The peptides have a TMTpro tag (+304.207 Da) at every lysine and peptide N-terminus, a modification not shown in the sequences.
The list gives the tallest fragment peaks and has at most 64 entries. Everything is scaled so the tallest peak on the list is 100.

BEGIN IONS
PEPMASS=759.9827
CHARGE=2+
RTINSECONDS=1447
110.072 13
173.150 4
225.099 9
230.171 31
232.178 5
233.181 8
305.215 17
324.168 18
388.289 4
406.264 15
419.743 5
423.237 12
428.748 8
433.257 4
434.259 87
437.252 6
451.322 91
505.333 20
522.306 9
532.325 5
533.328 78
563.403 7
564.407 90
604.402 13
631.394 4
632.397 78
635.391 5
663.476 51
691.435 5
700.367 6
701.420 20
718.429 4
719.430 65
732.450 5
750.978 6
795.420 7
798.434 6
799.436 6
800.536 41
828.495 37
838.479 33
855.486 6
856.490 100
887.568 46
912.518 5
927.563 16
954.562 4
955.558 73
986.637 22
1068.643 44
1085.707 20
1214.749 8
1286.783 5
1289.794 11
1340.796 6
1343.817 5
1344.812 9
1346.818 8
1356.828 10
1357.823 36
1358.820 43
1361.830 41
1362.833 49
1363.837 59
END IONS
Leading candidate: EVVSHVIK
Confidence in the match: 99%
Mods: only the fixed ones; Share of listed intensity explained: 73%; Bond coverage: 7 of 7; Protein: 4-hydroxyphenylpyruvate dioxygenase (Hpd, P49429); Protein positions: 56-63; Protein's organism: Mus musculus; Residues the ladder does not order: none
Peak annotations: 110.072 [immonium H]; 225.099 [internal SH]; 305.215 [cleaved tag]; 324.168 [internal VSH]; 406.264 [a1]; 419.743 [b5-H2O^2+]; 423.237 [internal VVSH]; 428.748 [b5^2+]; 434.259 [b1]; 437.252 [internal SHVI]; 451.322 [y1]; 505.333 [a2]; 533.328 [b2]; 564.407 [y2]; 604.402 [a3]; 632.397 [b3]; 663.476 [y3]; 691.435 [a4]; 701.420 [b4-H2O]; 719.430 [b4]; 750.978 [prec-H2O^2+]; 800.536 [y4]; 828.495 [a5]; 838.479 [b5-H2O]; 856.490 [b5]; 887.568 [y5]; 927.563 [a6]; 955.558 [b6]; 986.637 [y6]; 1068.643 [b7]; 1085.707 [y7]

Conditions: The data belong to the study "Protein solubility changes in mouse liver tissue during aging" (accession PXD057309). The sample comes from Mus musculus. Recorded for this sample: run type: fraction series; material: liver; fraction: 48. Proteins were proteolysed with trypsin. Spectra were acquired by HCD fragmentation; the instrument was Orbitrap Exploris 480.